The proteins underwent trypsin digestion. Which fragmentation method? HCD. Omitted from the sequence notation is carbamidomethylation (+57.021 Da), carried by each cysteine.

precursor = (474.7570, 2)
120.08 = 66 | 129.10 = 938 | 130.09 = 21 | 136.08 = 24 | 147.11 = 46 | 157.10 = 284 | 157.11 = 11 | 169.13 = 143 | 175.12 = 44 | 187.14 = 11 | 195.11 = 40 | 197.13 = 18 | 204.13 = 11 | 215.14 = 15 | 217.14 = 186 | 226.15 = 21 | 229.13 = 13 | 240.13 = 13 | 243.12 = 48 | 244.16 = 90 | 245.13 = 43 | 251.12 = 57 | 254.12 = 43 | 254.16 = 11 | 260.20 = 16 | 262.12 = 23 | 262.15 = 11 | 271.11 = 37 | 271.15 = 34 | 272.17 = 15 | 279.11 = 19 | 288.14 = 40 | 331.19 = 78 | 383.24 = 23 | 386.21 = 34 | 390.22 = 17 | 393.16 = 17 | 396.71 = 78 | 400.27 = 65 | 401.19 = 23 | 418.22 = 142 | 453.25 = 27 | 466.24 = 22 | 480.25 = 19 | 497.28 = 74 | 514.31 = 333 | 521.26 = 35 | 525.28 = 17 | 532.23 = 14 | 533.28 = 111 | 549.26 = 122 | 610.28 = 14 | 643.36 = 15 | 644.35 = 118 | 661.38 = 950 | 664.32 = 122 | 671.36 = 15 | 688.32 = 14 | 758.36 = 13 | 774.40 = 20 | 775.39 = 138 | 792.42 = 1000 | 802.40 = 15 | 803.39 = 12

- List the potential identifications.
  (+43.01)-IMFNRPK
Match confidence: 0.99

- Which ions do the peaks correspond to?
  y1+ at 147.11; y2+ at 244.16; y3+ at 400.27; y4+ at 514.31; y5+ at 661.38; y5++ at 331.19; y6+ at 792.42; y6++ at 396.71; b1+ at 157.10; b2+ at 288.14; b6+ at 802.40; y1-NH3+ at 130.09; y2-H2O+ at 226.15; y3-NH3+ at 383.24; y4-NH3+ at 497.28; y5-NH3+ at 644.35; y6-NH3+ at 775.39; b5-NH3+ at 688.32; a1+ at 129.10; a6+ at 774.40; precursor-NH3++ at 466.24; internal MF-CO at 251.12; internal RP at 254.16; internal FN at 262.12; internal NR at 271.15; internal MF at 279.11; internal MFN at 393.16; internal FNR at 418.22; internal MFNR at 549.26; immonium F at 120.08

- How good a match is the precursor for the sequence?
  Since the calculated m/z is 474.7578, the error works out to -1.7 ppm.

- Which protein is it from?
  Enoyl-CoA delta isomerase 2 (ECI2, O75521), residues 153 to 159.

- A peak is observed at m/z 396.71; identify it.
  m/z 396.71 = y6++; the last 6 residues (MFNRPK), charge 2+.